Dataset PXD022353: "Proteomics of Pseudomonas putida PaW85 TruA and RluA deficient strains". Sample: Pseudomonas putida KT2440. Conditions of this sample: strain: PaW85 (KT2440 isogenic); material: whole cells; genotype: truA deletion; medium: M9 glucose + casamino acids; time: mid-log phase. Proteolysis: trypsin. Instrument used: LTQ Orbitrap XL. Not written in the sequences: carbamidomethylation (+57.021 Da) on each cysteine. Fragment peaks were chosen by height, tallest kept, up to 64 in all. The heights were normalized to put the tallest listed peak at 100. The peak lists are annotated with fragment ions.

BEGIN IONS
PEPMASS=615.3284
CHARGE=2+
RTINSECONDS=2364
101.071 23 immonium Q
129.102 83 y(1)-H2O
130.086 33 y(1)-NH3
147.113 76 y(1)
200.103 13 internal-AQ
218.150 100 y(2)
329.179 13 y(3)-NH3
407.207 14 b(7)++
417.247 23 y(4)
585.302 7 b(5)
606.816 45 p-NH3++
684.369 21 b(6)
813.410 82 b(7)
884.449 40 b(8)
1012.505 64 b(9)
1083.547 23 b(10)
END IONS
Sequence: RVEAQ(+0.98)VEAQAK
Chance of being right: 95%
Other contenders: none in contention
Modifications: deamidation on Q5; Chemical formula: C51H88N16O19; Error: +0.9 ppm; Explained intensity: 100%; Cleavages seen: 6 of 10; Protein: Outer membrane porin F (oprF, Q88L46); Protein's organism: Pseudomonas putida; Precursor neutral mass: 1228.642 Da; Order not shown by the fragments: R1-Q5